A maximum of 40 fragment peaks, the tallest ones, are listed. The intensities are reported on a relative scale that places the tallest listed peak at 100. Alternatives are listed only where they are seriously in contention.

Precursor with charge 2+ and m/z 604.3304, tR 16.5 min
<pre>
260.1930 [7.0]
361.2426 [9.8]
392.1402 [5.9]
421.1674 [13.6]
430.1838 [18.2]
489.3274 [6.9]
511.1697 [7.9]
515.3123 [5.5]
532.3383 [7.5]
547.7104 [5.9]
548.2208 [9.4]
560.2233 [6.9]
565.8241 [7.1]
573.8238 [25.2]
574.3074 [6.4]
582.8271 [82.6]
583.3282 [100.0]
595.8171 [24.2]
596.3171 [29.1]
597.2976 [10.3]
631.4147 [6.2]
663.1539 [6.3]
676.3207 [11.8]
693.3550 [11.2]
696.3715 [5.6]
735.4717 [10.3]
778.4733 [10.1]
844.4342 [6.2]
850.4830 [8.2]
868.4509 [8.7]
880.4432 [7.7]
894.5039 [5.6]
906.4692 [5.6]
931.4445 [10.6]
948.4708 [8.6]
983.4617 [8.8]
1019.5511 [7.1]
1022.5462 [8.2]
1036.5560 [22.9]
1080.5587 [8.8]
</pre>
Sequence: unassigned
Observed mass: 1206.646 Da

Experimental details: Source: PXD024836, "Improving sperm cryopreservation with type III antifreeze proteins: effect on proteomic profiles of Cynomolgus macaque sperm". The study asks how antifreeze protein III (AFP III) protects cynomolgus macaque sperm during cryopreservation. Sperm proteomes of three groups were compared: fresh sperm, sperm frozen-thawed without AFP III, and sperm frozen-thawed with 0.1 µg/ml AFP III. Protein cleavage by trypsin. Instrument for these spectra: timsTOF Pro.